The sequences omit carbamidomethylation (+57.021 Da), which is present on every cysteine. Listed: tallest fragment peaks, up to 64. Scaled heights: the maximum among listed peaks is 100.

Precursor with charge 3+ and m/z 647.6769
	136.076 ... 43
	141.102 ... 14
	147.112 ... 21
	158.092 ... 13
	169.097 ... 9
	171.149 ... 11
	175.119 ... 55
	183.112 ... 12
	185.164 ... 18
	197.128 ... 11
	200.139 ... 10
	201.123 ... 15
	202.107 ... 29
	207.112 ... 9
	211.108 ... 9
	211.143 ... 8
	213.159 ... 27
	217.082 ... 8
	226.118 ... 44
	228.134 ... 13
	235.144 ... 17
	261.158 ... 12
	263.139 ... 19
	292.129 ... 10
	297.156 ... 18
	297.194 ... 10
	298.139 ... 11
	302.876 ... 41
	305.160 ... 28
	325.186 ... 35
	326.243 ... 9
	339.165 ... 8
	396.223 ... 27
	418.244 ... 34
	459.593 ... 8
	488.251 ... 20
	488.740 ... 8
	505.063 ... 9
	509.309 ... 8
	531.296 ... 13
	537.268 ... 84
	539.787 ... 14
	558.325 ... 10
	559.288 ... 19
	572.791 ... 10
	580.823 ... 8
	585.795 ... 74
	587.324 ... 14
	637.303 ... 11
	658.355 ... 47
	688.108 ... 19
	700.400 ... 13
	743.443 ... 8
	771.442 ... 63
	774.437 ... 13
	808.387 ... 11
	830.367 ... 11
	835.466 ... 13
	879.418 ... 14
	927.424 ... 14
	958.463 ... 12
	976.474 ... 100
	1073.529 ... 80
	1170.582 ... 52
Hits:
* APQVYVLPPPAEEMTK[Carbamyl]K (90%)
Molecular formula: C88H141N21O26S | Precursor error: +0.6 ppm | Cleavages seen: 11 of 16 | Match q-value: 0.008 | Order taken from the database: A1-P2, E12-K16
Fragment matches: 976.474 is y8, 537.268 is y9(2+), 1073.529 is y9, 585.795 is y10(2+), 771.442 is b7, 1170.582 is y10, 658.355 is b6, 226.118 is internal PQ, 136.076 is Imm-Y, 325.186 is internal PQV, 396.223 is b4, 213.159 is internal VL, 147.112 is y1, 488.251 is internal PQVY, 559.288 is b5, 263.139 is internal VY, 297.156 is b3, 185.164 is internal VL-CO, 235.144 is internal VY-CO, 141.102 is a2, 879.418 is y7, 228.134 is internal QV, 531.296 is a5, 700.400 is internal PQVYVL, 958.463 is y8-H2O, 298.139 is internal PAE, 808.387 is y6, 200.139 is internal QV-CO, 169.097 is b2, 743.443 is a7, 488.740 is y8(2+), 211.143 is internal LP

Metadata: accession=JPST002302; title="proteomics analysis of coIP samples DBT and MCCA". The sample under study is from Mus musculus. Sample conditions: treatment: IgG control pull-down. Proteolysis was carried out with trypsin. These are HCD spectra acquired on Q Exactive.